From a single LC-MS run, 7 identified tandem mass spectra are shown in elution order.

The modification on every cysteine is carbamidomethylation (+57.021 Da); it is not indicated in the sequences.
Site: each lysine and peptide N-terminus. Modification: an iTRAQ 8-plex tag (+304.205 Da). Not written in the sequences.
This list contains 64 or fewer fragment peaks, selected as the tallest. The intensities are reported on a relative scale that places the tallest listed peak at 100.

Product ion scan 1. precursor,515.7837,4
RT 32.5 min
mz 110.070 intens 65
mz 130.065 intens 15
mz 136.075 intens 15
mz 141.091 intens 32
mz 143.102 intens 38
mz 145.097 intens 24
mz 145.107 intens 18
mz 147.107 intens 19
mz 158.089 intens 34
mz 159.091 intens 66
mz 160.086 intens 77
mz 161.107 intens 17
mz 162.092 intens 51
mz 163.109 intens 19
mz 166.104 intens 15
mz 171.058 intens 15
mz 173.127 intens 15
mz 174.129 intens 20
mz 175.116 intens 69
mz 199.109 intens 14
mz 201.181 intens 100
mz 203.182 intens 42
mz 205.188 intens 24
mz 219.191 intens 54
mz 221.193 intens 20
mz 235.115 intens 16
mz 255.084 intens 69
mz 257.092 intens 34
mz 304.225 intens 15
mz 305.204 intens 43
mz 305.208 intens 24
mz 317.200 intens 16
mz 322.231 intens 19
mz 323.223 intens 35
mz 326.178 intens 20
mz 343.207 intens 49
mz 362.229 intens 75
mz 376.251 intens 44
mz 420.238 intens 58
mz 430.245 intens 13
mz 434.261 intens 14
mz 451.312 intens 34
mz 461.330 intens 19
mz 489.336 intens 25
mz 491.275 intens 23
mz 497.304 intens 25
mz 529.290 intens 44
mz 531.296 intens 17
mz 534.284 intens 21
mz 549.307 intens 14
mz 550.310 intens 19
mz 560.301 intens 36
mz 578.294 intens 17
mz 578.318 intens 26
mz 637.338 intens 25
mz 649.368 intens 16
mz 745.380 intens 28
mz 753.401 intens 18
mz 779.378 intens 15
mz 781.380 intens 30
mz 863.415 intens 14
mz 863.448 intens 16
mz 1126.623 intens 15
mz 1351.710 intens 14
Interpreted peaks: 175.116 y1 +R, 1126.623 y6, 420.238 b1 +D, 491.275 b2 +A, 578.318 b3 +S, 1351.710 y8-H2O, 560.301 b3-H2O, 550.310 a3, 159.091 immonium W
First choice: DASLQDWEFGKR
Estimated probability: 90%
Alternatives: none in contention
Error: +5.3 ppm
Stretches of unproven order: L4-D6, W7-K11

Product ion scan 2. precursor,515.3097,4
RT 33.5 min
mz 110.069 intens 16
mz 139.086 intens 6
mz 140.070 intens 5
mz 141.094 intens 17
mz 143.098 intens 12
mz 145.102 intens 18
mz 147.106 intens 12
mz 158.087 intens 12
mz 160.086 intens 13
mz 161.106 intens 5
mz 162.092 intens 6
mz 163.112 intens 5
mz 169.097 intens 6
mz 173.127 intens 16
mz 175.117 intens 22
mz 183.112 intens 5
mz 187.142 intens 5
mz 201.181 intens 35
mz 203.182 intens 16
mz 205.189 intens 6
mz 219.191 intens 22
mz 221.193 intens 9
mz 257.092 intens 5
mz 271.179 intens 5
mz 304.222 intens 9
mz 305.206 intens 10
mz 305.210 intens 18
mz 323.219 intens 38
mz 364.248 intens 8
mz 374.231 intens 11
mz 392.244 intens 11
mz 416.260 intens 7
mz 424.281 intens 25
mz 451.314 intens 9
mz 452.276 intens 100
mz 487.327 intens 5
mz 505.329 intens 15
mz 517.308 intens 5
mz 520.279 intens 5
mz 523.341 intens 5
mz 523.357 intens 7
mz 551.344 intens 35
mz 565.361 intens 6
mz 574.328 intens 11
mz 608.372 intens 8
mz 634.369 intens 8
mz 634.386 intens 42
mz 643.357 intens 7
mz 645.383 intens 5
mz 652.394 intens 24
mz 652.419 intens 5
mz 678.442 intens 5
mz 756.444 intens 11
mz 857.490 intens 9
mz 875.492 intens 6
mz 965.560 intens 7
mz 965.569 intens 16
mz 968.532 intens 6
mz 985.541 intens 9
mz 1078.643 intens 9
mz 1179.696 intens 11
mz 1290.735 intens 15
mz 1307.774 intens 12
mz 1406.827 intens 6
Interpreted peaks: 451.314 y1 +K, 565.361 y2 +N, 678.442 y3 +L, 392.244 b1 +S, 505.329 b2 +L, 364.248 a1, 110.069 immonium H, 305.210 intact tag
First choice: SLLGESAPALHLNK
Estimated probability: 90%
Alternatives: none in contention
Error: +0.1 ppm
Stretches of unproven order: L3-H11

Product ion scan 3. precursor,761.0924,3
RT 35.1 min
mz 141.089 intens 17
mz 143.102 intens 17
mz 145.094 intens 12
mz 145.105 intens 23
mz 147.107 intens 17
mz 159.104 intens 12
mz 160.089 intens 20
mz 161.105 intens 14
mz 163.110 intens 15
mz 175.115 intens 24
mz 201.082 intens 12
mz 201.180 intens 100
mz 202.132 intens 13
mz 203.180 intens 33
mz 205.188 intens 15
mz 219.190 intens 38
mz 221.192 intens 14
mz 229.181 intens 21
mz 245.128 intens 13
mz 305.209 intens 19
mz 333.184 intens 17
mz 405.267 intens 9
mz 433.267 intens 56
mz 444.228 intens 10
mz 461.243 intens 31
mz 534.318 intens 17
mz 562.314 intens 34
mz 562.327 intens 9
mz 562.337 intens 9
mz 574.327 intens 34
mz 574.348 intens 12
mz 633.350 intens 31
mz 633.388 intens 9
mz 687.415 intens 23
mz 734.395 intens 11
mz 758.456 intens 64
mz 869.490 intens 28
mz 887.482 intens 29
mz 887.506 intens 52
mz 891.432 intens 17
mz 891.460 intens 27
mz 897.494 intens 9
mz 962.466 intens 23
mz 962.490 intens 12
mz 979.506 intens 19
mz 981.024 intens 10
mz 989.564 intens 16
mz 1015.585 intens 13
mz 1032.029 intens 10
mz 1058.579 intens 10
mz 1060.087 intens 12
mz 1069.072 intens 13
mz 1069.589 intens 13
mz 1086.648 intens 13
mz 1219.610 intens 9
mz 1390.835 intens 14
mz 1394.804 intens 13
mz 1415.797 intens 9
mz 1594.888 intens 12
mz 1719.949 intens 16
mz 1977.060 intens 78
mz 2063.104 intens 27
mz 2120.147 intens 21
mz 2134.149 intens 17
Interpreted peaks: 333.184 y3 +ASR, 461.243 y4 +Q, 574.327 y5 +L, 687.415 y6 +L, 758.456 y7 +A, 887.506 y8 +E, 1390.835 y10 +AK, 1719.949 y13 +AEE, 433.267 b1 +Q, 562.314 b2 +E, 633.350 b3 +A, 891.432 b5 +EE, 962.466 b6 +A, 245.128 y2-NH3, 444.228 y4-NH3, 869.490 y8-H2O, 534.318 a2, 633.388 internal EAK, 305.209 intact tag
First choice: QEAEEAKEALLQASR
Estimated probability: 99%
Alternatives: none in contention
Error: +0.8 ppm
Stretches of unproven order: A13-R15

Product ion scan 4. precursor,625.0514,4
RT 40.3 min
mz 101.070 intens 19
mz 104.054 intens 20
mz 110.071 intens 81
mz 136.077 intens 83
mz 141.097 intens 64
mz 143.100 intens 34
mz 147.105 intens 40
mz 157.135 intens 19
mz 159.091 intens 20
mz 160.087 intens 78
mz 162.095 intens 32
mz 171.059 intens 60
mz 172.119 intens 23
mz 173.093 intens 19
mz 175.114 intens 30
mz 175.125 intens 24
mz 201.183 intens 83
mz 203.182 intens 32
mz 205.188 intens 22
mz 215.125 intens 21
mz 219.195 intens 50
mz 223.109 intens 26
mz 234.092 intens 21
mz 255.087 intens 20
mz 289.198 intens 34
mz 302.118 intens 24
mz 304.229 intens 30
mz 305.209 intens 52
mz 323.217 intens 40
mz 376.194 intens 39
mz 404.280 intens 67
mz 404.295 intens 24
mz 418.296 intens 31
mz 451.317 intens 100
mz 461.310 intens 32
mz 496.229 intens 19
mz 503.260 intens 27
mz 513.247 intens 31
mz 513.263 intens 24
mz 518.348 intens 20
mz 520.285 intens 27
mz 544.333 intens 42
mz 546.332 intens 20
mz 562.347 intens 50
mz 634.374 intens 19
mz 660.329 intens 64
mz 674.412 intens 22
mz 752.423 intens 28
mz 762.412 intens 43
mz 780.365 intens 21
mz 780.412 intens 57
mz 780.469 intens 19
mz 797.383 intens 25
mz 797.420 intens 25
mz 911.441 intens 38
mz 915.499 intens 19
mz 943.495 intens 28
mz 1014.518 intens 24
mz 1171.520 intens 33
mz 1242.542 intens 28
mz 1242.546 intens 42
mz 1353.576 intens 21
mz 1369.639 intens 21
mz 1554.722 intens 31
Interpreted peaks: 376.194 y3 +SNR, 513.247 y4 +H, 660.329 y5 +F, 797.383 y6 +H, 911.441 y7 +N, 1171.520 y9 +EM, 1242.542 y10 +A, 1554.722 y13 +ALQ, 404.280 b1 +V, 461.310 b2 +G, 562.347 b3 +T, 780.412 b5 +MS, 943.495 b6 +Y, 1014.518 b7 +A, 496.229 y4-NH3, 780.365 y6-NH3, 1353.576 y11-NH3, 544.333 b3-H2O, 762.412 b5-H2O, 752.423 a5, 101.070 immonium Q, 104.054 immonium M, 110.071 immonium H, 136.077 immonium Y
First choice: VGTMSYALQAEMNHFHSNR
Estimated probability: 99%
Alternatives: none in contention
Error: -7.2 ppm
Stretches of unproven order: M4-S5, L8-Q9, E11-M12, S17-R19

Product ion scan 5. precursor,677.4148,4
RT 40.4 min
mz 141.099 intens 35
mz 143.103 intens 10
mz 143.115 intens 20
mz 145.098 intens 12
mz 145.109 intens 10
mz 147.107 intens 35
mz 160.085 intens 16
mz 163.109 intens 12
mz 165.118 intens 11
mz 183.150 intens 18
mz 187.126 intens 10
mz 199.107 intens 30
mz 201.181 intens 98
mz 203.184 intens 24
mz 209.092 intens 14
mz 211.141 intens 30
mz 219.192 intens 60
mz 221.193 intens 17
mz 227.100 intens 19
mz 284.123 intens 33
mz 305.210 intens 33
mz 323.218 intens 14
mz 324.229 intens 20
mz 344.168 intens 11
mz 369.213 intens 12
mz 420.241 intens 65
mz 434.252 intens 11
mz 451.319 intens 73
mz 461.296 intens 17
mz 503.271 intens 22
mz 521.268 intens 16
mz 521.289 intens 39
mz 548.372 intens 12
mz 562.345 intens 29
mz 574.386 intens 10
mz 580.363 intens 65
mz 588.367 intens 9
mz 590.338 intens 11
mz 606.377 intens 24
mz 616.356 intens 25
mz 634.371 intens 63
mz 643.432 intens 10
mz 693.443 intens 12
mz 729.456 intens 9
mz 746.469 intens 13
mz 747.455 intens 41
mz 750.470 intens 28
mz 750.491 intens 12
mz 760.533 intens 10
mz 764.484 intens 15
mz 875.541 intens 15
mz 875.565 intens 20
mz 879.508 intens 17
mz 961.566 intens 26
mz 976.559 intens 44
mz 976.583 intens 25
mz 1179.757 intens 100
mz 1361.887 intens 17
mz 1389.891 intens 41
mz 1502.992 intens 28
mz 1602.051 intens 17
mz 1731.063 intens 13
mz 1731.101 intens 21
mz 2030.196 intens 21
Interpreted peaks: 451.319 y1 +K, 580.363 y2 +E, 693.443 y3 +L, 750.470 y4 +G, 879.508 y5 +E, 976.559 y6 +P, 729.456 y14+++, 420.241 b1 +D, 521.289 b2 +T, 634.371 b3 +I, 747.455 b4 +I, 1179.757 b5 +K, 1389.891 b7 +PL, 1502.992 b8 +L, 1602.051 b9 +V, 1731.101 b10 +E, 562.345 y2-H2O, 503.271 b2-H2O, 616.356 b3-H2O, 606.377 a3, 284.123 internal PEG, 324.229 internal PLL
First choice: DTIIKPLLVEPEGLEK
Estimated probability: 99%
Alternatives: none in contention
Error: -1.7 ppm
Stretches of unproven order: P6-L7

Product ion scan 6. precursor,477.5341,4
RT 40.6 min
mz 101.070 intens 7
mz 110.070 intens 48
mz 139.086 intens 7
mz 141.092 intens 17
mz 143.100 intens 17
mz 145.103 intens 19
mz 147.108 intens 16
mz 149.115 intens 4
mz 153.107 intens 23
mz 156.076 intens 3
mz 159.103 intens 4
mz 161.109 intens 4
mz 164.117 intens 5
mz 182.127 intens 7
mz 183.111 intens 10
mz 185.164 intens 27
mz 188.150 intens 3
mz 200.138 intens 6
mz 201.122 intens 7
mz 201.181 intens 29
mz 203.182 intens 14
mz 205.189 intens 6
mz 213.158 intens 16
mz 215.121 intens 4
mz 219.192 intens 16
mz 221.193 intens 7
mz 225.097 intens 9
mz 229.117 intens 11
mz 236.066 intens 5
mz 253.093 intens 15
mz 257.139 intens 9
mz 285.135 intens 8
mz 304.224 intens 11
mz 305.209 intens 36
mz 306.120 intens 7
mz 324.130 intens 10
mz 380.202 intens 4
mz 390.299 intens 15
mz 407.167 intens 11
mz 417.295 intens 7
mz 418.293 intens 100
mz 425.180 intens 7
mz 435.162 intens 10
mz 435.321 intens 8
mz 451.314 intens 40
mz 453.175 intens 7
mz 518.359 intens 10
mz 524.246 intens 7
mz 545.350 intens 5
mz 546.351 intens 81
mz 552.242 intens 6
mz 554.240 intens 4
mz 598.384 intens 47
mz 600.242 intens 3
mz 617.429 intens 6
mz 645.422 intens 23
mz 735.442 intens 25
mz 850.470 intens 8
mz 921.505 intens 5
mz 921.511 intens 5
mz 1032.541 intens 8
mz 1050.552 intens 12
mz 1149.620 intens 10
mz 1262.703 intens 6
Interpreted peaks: 451.314 y1 +K, 598.384 y2 +F, 735.442 y3 +H, 850.470 y4 +D, 921.511 y5 +A, 1050.552 y6 +E, 1149.620 y7 +V, 1262.703 y8 +L, 418.293 b1 +I, 546.351 b2 +Q, 645.422 b3 +V, 1032.541 y6-H2O, 390.299 a1, 518.359 a2, 617.429 a3, 185.164 internal VL-CO, 201.122 internal VE-CO, 213.158 internal VL, 225.097 internal DH-CO, 229.117 internal VE, 253.093 internal DH, 257.139 internal HF-CO, 285.135 internal HF, 324.130 internal ADH, 453.175 internal EADH, 101.070 immonium Q, 110.070 immonium H, 305.209 intact tag
First choice: IQVLVEADHFK
Estimated probability: 99%
Alternatives: none in contention
Error: -3.4 ppm
Stretches of unproven order: none

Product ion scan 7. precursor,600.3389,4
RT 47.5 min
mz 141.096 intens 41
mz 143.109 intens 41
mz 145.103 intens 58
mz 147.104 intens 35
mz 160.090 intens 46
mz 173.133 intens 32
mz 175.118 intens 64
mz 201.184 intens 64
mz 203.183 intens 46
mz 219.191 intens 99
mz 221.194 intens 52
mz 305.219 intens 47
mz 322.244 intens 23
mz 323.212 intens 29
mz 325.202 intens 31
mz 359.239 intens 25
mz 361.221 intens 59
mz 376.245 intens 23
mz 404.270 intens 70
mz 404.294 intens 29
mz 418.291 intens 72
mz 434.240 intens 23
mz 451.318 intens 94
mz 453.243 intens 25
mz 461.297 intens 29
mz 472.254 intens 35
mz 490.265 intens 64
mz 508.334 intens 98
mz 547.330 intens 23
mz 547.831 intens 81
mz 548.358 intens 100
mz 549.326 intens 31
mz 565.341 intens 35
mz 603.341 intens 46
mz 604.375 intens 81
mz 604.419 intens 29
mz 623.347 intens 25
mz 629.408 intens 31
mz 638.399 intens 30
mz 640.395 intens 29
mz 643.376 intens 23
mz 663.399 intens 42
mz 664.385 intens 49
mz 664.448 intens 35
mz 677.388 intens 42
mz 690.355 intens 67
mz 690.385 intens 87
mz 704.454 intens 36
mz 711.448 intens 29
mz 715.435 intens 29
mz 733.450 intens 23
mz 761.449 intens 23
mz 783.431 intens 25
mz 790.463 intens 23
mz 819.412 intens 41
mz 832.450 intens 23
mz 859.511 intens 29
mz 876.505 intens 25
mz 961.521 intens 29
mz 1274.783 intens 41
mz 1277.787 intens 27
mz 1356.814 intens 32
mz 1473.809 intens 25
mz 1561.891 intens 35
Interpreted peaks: 175.118 y1 +R, 361.221 y3 +SV, 490.265 y4 +E, 603.341 y5 +L, 690.385 y6 +S, 819.412 y7 +E, 418.291 b1 +L, 547.831 b4++ +KED, 604.375 b5++ +L, 790.463 b9++, 472.254 y4-H2O, 1561.891 b9-H2O
First choice: LKEDLAEATESLESVR
Estimated probability: 99%
Alternatives: none in contention
Error: +2.2 ppm
Stretches of unproven order: K2-D4, A6-T9, S14-V15

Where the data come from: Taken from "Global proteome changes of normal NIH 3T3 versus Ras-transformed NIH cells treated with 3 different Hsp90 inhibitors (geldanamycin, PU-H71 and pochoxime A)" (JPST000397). Species of origin: Mus musculus. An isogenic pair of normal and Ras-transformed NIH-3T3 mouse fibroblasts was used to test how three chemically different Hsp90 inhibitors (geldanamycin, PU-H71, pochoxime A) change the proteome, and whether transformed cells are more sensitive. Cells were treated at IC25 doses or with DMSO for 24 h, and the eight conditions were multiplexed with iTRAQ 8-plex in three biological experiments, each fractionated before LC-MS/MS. Experimental condition: material: cultured fibroblast cells; time: 24 h treatment; medium: DMEM with 10% fetal bovine serum; mixed in run: normal NIH-3T3 and Ras-transformed NIH-3T3 cells treated with vehicle (DMSO), geldanamycin, PU-H71 or pochoxime A. The peptides come from proteins digested with trypsin. Acquired on TripleTOF 5600.